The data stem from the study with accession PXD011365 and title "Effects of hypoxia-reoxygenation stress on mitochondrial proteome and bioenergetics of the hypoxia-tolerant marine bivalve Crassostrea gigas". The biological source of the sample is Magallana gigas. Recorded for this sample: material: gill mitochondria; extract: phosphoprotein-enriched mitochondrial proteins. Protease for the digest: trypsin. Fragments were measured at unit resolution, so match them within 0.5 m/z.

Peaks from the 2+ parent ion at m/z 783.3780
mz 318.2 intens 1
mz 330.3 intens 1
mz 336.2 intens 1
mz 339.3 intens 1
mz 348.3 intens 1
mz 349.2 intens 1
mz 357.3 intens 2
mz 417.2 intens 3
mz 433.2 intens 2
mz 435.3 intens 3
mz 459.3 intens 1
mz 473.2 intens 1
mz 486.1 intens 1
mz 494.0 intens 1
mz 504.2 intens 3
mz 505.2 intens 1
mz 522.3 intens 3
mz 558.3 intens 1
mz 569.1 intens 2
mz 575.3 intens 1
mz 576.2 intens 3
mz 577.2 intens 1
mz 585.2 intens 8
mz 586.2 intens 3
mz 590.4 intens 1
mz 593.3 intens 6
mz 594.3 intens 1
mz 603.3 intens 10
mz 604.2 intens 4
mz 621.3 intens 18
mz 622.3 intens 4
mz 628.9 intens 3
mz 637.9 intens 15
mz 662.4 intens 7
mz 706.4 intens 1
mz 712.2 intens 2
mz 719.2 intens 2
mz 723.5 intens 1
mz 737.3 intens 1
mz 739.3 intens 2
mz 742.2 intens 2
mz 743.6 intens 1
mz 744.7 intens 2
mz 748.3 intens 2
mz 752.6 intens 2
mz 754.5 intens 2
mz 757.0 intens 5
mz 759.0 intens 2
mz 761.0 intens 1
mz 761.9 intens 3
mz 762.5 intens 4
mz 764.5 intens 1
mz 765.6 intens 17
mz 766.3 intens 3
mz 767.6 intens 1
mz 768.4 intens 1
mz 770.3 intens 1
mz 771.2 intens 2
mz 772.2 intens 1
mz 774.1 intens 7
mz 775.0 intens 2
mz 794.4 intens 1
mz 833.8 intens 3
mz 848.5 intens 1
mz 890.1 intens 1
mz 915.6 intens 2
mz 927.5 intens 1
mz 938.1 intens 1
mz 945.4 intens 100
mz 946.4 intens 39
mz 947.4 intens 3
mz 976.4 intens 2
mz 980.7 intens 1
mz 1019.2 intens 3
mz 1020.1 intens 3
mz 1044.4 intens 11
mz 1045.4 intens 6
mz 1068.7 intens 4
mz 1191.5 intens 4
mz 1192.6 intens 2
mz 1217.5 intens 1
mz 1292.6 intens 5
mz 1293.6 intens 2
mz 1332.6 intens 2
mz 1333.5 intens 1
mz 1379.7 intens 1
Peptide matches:
1. WSTFVPEEQLDSK [very strong, 99%]
PTMs: none
Formula: C71H104N16O24
Mass error: +0.3 ppm
Share of listed intensity explained: 58%
Bonds covered: 4 of 12
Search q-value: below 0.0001
From protein: Heat shock 70 kDa protein 12A (CGI_10027546, K1QGM4)
Protein's organism: Magallana gigas
Neutral mass: 1564.741 Da
Residues the ladder does not order: W1-S2, P6-K13
Fragment annotation: 504.2 -> b4-H2O, 505.2 -> b4-H2O+i, 593.3 -> a5, 603.3 -> b5-H2O, 621.3 -> b5, 622.3 -> b5+i, 637.9 -> y11-H2O²⁺, 945.4 -> y8, 946.4 -> y8+i, 1044.4 -> y9, 1045.4 -> y9+i, 1191.5 -> y10, 1192.6 -> y10+i, 1292.6 -> y11, 1293.6 -> y11+i